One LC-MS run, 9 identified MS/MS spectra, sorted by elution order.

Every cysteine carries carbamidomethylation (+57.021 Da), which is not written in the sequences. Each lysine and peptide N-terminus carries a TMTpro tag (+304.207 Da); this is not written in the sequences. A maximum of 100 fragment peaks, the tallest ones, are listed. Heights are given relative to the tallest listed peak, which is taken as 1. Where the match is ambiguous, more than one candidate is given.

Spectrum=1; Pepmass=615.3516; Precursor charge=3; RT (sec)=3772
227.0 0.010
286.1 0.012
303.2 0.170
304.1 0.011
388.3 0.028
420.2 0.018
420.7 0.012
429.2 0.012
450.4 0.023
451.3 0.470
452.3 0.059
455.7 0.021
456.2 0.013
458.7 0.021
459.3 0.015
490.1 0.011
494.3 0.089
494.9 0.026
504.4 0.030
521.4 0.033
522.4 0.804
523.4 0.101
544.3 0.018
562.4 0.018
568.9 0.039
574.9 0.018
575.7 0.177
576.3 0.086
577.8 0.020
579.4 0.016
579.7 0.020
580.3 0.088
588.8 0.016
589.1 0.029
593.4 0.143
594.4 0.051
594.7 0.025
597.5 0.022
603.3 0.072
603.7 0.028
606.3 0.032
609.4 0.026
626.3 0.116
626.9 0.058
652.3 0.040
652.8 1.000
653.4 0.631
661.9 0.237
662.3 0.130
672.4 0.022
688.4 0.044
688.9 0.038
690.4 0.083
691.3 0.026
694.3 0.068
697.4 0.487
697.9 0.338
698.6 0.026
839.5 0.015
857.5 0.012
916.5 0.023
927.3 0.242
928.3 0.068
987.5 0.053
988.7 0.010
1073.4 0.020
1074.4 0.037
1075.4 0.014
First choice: ANLSPEAYTAAK
ID confidence: 99%
Modified residues: only the fixed ones
Protein: Alkyl hydroperoxide reductase AhpD (ahpD, A0A291QFF7)
Observed mass: 1843.033 Da
Interpreted peaks: 451.3 [y1]; 452.3 [y1 isotope]; 458.7 [b6++]; 494.3 [b7++]; 504.4 [y2-H2O]; 522.4 [y2]; 523.4 [y2 isotope]; 575.7 [b8++]; 577.8 [y8++]; 593.4 [y3]; 594.4 [y3 isotope]; 603.3 [b3]; 626.3 [b9++]; 652.8 [b10-H2O++]; 661.9 [b10++]; 672.4 [b4-H2O]; 688.4 [b11-H2O++]; 690.4 [b4]; 691.3 [b4 isotope]; 694.3 [y4]; 697.4 [b11++]; 916.5 [b6]; 987.5 [b7]; 988.7 [b7 isotope]

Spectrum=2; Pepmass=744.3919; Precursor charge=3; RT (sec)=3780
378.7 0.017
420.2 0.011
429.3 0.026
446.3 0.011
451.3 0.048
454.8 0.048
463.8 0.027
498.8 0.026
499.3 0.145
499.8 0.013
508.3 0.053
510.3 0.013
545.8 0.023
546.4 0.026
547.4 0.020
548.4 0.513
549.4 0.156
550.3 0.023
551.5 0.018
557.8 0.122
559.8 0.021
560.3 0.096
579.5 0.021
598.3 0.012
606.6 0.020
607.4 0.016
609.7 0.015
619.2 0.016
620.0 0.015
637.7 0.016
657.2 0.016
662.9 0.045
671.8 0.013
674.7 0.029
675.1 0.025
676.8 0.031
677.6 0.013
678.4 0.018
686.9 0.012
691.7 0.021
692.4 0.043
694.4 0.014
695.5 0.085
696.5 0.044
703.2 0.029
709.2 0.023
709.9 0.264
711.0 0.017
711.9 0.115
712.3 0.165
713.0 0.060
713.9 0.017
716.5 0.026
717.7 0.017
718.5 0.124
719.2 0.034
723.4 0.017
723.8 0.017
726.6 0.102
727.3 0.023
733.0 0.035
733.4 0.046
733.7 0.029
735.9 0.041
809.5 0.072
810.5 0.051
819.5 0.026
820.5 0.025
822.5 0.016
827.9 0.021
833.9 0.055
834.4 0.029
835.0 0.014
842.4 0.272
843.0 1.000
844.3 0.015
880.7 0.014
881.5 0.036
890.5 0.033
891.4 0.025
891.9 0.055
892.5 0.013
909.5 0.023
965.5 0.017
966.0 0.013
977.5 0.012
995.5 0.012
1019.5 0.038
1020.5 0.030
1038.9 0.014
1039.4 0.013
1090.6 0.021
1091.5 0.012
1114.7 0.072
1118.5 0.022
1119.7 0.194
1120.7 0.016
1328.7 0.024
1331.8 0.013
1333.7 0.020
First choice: ATNEVAEAM(ox)NANFPK
ID confidence: 90%
Modified residues: oxidation on M9
Protein: DNA-directed RNA polymerase subunit beta' (rpoC, A0A291QEE4)
Observed mass: 2230.154 Da
Interpreted peaks: 451.3 [y1]; 548.4 [y2]; 549.4 [y2 isotope]; 695.5 [y3]; 696.5 [y3 isotope]; 712.3 [b11++]; 809.5 [y4]; 819.5 [b5]; 842.4 [b13++]; 890.5 [b6]; 1019.5 [b7]; 1020.5 [b7 isotope]; 1090.6 [b8]; 1091.5 [b8 isotope]; 1333.7 [b10-H2O]

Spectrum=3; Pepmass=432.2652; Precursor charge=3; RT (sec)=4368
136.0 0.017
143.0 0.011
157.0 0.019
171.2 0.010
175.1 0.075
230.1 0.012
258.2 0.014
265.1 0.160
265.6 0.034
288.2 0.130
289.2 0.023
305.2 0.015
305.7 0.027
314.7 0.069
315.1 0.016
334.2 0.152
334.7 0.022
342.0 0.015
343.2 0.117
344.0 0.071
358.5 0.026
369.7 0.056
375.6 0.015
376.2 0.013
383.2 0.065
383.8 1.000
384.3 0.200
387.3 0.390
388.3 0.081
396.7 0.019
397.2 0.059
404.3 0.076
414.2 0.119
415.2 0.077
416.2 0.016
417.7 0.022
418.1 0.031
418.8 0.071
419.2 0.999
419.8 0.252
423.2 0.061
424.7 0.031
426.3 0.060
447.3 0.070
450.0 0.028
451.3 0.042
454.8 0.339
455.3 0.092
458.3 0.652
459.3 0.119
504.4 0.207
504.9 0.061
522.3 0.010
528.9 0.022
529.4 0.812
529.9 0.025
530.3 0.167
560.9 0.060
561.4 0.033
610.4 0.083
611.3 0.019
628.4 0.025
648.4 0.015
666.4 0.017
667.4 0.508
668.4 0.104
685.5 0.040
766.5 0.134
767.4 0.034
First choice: AAYGVAAVLR
ID confidence: 99%
Modified residues: only the fixed ones
Protein: Succinyl-CoA synthetase, alpha subunit-related enzyme (KY5_0446, A0A291Q1U9)
Observed mass: 1293.774 Da
Interpreted peaks: 175.1 [y1]; 265.1 [y5++]; 288.2 [y2]; 314.7 [y6++]; 343.2 [y7++]; 383.8 [b5++]; 387.3 [y3]; 388.3 [y3 isotope]; 419.2 [b6++ or a2]; 424.7 [y8++]; 447.3 [b2]; 454.8 [b7++]; 458.3 [y4]; 459.3 [y4 isotope]; 504.4 [b8++]; 529.4 [y5]; 560.9 [b9++]; 610.4 [b3]; 611.3 [b3 isotope]; 628.4 [y6]; 667.4 [b4]; 668.4 [b4 isotope]; 685.5 [y7]; 766.5 [b5]; 767.4 [b5 isotope]

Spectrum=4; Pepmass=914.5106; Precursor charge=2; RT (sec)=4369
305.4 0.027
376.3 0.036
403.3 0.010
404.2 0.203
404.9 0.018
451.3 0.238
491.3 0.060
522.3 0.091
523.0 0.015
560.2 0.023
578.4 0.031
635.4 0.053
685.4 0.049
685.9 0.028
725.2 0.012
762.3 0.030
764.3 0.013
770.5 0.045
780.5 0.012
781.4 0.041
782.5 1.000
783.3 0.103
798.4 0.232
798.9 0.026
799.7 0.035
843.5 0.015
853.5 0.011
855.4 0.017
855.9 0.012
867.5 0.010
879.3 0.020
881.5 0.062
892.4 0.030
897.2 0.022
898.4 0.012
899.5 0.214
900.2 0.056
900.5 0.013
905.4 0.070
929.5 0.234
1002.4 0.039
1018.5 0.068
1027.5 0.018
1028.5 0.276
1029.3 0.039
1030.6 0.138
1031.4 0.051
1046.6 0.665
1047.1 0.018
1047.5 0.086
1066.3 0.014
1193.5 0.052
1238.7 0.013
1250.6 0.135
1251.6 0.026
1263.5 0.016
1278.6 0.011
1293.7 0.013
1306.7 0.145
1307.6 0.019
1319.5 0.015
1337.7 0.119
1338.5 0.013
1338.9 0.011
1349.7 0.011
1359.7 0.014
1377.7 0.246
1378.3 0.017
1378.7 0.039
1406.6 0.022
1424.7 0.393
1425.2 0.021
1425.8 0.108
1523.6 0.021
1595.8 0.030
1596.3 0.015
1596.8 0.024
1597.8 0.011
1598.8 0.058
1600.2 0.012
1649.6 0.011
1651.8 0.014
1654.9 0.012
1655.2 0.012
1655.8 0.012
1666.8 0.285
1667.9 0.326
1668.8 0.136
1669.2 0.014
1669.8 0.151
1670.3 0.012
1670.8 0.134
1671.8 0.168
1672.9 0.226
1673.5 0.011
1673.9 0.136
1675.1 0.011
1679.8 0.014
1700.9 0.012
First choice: VSSGYTFPYAK
ID confidence: 99%
Modified residues: only the fixed ones
Protein: Htaa domain-containing protein (KY5_2268c, A0A291Q6Z4)
Observed mass: 1827.007 Da
Interpreted peaks: 376.3 [a1]; 404.2 [b1]; 451.3 [y1]; 491.3 [b2]; 522.3 [y2]; 560.2 [b3-H2O]; 578.4 [b3]; 635.4 [b4]; 685.4 [y3]; 770.5 [a5]; 781.4 [b5-NH3]; 782.5 [y4]; 783.3 [y4 isotope]; 798.4 [b5]; 881.5 [b6-H2O]; 899.5 [b6]; 905.4 [precursor-H2O++]; 929.5 [y5]; 1018.5 [a7]; 1028.5 [b7-H2O]; 1030.6 [y6]; 1031.4 [y6 isotope]; 1046.6 [b7]; 1193.5 [y7]; 1250.6 [y8]; 1251.6 [y8 isotope]; 1306.7 [b9]; 1307.6 [b9 isotope]; 1337.7 [y9]; 1338.5 [y9 isotope]; 1377.7 [b10]; 1406.6 [y10-H2O]; 1424.7 [y10]

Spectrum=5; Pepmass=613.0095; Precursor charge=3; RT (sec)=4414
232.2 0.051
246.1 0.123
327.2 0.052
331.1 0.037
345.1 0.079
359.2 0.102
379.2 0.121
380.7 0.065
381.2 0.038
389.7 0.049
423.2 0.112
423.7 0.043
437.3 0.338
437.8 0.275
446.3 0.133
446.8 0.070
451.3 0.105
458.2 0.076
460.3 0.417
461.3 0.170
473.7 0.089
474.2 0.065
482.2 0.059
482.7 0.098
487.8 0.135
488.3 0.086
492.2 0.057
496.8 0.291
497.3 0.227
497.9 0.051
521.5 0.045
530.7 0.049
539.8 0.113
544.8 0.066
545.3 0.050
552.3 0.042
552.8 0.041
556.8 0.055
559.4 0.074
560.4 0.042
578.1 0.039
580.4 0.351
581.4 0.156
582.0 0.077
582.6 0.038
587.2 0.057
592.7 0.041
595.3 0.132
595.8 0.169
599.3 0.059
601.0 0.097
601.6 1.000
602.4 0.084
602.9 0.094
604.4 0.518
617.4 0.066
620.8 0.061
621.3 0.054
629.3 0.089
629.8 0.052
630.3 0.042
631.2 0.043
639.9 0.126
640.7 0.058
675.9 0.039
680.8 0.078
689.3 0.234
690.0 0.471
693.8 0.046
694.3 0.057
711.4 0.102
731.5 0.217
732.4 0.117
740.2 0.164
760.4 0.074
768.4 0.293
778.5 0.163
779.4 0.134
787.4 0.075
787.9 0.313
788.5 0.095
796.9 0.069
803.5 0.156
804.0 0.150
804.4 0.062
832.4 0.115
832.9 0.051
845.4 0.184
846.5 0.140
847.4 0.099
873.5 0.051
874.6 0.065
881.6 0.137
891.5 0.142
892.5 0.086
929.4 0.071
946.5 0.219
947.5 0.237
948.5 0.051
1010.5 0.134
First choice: FGAPTITNDGVTIAR
ID confidence: 99%
Modified residues: only the fixed ones
Observed mass: 1836.007 Da
Interpreted peaks: 246.1 [y2]; 359.2 [y3]; 423.2 [y8++]; 460.3 [y4]; 461.3 [y4 isotope]; 473.7 [y9++]; 487.8 [b7-H2O++]; 496.8 [b7++]; 559.4 [y5]; 580.4 [b3]; 581.4 [b3 isotope]; 629.3 [y12++]; 639.9 [b10++]; 689.3 [b11++]; 731.5 [y7]; 732.4 [y7 isotope]; 740.2 [b12++]; 760.4 [b5-H2O]; 778.5 [b5]; 845.4 [y8]; 873.5 [b6-H2O]; 891.5 [b6]; 892.5 [b6 isotope]; 946.5 [y9]

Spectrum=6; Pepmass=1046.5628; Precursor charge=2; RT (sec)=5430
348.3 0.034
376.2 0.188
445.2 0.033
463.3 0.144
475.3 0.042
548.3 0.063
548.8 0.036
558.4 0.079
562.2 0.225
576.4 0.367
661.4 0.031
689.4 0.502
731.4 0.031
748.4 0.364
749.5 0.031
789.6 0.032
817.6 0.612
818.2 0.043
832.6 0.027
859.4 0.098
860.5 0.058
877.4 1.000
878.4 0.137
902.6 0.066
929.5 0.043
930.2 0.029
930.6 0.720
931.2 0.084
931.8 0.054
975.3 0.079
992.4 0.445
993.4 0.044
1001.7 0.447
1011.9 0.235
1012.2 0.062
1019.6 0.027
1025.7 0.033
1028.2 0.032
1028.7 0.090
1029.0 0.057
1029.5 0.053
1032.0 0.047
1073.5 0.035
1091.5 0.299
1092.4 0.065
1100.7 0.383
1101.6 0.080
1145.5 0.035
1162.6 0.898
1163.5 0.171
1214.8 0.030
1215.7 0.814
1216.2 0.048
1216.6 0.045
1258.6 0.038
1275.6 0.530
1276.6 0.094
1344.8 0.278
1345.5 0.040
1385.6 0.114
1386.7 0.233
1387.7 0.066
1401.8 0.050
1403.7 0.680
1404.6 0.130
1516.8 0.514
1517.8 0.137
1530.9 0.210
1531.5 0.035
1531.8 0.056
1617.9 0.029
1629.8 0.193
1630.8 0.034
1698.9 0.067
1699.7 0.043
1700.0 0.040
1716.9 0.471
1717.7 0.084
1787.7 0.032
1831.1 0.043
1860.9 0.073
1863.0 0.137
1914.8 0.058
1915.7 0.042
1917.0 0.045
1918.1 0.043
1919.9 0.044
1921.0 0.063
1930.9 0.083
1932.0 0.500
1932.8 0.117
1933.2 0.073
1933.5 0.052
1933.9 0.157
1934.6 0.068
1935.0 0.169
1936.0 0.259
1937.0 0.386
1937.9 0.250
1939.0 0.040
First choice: ASLIQIAVDEGESVNSR
ID confidence: 99%
Modified residues: only the fixed ones
Protein: N-formylglutamate deformylase (KY5_4140, A0A291QC61)
Observed mass: 2091.111 Da
Interpreted peaks: 348.3 [a1]; 376.2 [y3 or b1]; 445.2 [b2-H2O]; 463.3 [b2]; 475.3 [y4]; 548.3 [a3]; 558.4 [b3-H2O]; 562.2 [y5]; 576.4 [b3]; 661.4 [a4]; 689.4 [b4]; 748.4 [y7]; 749.5 [y7 isotope]; 789.6 [a5]; 817.6 [b5]; 859.4 [y8-H2O]; 860.5 [y8-H2O isotope]; 877.4 [y8]; 878.4 [y8 isotope]; 902.6 [a6]; 930.6 [b6]; 975.3 [y9-NH3]; 992.4 [y9]; 993.4 [y9 isotope]; 1001.7 [b7]; 1073.5 [y10-H2O]; 1091.5 [y10]; 1092.4 [y10 isotope]; 1100.7 [b8]; 1101.6 [b8 isotope]; 1145.5 [y11-NH3]; 1162.6 [y11]; 1163.5 [y11 isotope]; 1215.7 [b9]; 1258.6 [y12-NH3]; 1275.6 [y12]; 1276.6 [y12 isotope]; 1344.8 [b10]; 1385.6 [y13-H2O]; 1386.7 [y13-NH3]; 1387.7 [y13-NH3 isotope]; 1401.8 [b11]; 1403.7 [y13]; 1404.6 [y13 isotope]; 1516.8 [y14]; 1517.8 [y14 isotope]; 1530.9 [b12]; 1617.9 [b13]; 1629.8 [y15]; 1630.8 [y15 isotope]; 1716.9 [y16]; 1717.7 [y16 isotope]; 1831.1 [b15]

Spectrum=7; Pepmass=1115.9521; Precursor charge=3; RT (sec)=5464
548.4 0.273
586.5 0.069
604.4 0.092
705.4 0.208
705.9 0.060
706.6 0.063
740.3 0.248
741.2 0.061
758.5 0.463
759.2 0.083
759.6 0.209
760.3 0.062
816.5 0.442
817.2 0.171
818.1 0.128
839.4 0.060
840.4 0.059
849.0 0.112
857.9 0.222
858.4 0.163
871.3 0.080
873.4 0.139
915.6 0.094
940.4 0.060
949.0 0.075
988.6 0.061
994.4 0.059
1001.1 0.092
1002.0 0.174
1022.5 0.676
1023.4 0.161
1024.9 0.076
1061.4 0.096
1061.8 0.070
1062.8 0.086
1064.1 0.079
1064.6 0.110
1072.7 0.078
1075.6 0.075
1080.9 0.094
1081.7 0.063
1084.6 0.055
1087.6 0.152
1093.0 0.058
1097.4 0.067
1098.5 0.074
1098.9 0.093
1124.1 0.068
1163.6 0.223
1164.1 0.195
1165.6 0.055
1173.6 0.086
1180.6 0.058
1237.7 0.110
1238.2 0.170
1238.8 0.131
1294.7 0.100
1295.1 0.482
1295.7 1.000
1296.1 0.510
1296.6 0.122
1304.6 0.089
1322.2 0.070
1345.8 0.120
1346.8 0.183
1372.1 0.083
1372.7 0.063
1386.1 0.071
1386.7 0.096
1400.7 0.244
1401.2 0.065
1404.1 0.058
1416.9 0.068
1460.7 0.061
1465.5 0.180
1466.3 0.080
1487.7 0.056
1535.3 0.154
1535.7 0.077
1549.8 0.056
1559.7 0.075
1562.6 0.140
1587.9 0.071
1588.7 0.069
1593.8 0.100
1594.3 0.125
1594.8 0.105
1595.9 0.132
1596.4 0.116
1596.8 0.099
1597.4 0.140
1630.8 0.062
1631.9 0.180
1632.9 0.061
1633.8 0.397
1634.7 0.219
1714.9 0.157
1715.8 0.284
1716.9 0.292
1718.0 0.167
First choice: LSVTPIEEGDLEQPPVVHLDDPLPK
ID confidence: 90%
Modified residues: only the fixed ones
Protein: ABC-type quaternary amine transporter (KY5_4461c, A0A291QCP8)
Observed mass: 3344.834 Da
Interpreted peaks: 548.4 [y2]; 586.5 [b3-H2O]; 604.4 [b3]; 705.4 [b4]; 758.5 [y4]; 849.0 [y20+++]; 858.4 [b13++]; 873.4 [y5]; 915.6 [b6]; 988.6 [y6]; 1001.1 [y15++]; 1084.6 [y7-NH3]; 1087.6 [y17++]; 1173.6 [b8]; 1238.8 [y8]; 1295.1 [b21++]; 1345.8 [b10]; 1372.1 [y22++]; 1587.9 [b12]; 1588.7 [b12 isotope]; 1630.8 [y12]; 1715.8 [b13]; 1716.9 [b13 isotope]

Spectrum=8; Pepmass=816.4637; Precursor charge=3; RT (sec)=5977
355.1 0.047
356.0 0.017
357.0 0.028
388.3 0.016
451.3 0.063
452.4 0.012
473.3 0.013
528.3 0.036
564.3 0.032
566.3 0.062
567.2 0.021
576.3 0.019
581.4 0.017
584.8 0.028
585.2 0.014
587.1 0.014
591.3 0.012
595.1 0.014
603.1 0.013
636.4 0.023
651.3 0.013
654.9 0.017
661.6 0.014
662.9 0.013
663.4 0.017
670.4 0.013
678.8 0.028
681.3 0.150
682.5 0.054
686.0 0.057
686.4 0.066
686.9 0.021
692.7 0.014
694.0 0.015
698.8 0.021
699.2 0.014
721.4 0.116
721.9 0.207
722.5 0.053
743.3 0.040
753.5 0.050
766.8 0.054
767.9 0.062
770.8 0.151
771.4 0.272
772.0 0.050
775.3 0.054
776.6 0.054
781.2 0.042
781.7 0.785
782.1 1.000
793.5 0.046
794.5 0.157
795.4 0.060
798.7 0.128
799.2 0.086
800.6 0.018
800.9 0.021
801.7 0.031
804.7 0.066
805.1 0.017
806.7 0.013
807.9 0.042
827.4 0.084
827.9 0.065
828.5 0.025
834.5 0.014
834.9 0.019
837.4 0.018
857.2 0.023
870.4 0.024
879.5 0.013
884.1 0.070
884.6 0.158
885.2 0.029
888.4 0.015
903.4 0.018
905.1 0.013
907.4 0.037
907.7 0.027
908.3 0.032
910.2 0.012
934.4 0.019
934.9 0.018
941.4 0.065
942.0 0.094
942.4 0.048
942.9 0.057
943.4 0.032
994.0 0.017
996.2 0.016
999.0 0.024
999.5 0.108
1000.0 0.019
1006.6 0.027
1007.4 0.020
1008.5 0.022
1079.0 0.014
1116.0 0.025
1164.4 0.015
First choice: HGAAPAAYEVVAVLIDDK
ID confidence: 99%
Modified residues: only the fixed ones
Protein: Arogenate dehydrogenase (KY5_1658c, A0A291Q596)
Observed mass: 2446.369 Da
Interpreted peaks: 451.3 [y1]; 452.4 [y1 isotope]; 566.3 [y2]; 567.2 [y2 isotope]; 636.4 [b10++]; 681.3 [y3]; 682.5 [y3 isotope]; 686.0 [b11++]; 721.4 [b12++]; 771.4 [b13++]; 794.5 [y4]; 795.4 [y4 isotope]; 827.4 [b14++]; 884.1 [b15++]; 907.4 [y5]; 942.0 [b16++]; 999.5 [b17++]; 1006.6 [y6]; 1007.4 [y6 isotope]

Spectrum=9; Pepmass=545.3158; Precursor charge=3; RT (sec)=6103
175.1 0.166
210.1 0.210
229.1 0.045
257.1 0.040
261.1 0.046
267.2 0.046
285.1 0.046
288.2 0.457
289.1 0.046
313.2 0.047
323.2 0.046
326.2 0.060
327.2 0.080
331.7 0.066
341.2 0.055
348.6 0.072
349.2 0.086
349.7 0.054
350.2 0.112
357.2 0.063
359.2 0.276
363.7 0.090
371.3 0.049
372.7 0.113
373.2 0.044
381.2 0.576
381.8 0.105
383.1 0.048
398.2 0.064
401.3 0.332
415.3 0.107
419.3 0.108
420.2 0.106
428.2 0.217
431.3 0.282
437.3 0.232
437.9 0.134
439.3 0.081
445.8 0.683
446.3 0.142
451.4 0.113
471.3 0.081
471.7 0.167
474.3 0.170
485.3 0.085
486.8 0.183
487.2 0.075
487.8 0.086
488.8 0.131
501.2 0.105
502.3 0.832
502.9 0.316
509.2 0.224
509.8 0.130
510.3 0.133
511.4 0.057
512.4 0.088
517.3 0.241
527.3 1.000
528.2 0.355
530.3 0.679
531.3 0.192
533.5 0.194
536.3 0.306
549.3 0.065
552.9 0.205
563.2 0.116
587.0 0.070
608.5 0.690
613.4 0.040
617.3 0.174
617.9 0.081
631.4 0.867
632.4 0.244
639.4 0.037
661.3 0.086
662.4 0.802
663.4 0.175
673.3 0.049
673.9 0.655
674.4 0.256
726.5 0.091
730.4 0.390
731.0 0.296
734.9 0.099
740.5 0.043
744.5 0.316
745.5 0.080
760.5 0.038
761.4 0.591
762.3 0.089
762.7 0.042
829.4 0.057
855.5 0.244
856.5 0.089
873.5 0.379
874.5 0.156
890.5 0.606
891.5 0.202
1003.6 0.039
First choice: EDLVELTELLR
ID confidence: 99%
Modified residues: only the fixed ones
Protein: Uncharacterized protein (KY5_2807, A0A291Q8L1)
Observed mass: 1632.926 Da
Interpreted peaks: 175.1 [y1]; 288.2 [y2]; 372.7 [y6++]; 401.3 [y3]; 445.8 [b5++]; 486.8 [y8++]; 502.3 [b6++]; 512.4 [y4-H2O]; 530.3 [y4]; 549.3 [b2]; 552.9 [b7++]; 608.5 [b8-H2O++]; 613.4 [y5-H2O]; 617.3 [b8++]; 631.4 [y5]; 632.4 [y5 isotope]; 662.4 [b3]; 663.4 [b3 isotope]; 673.9 [b9++]; 730.4 [b10++]; 744.5 [y6]; 745.5 [y6 isotope]; 761.4 [b4]; 762.3 [b4 isotope]; 873.5 [y7]; 874.5 [y7 isotope]; 890.5 [b5]; 891.5 [b5 isotope]; 1003.6 [b6]

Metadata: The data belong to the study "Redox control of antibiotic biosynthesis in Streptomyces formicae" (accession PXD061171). This one is from Streptomyces formicae. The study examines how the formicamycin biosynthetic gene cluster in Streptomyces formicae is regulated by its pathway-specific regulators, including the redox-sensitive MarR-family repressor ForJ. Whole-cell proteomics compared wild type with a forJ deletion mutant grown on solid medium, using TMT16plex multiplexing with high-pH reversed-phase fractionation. Conditions of this sample: material: whole-cell biomass; medium: SFM agar; time: 5 days growth. Digested with trypsin. Data were collected with CID fragmentation on Orbitrap Eclipse. Expect fragment mass errors of up to 0.5 m/z.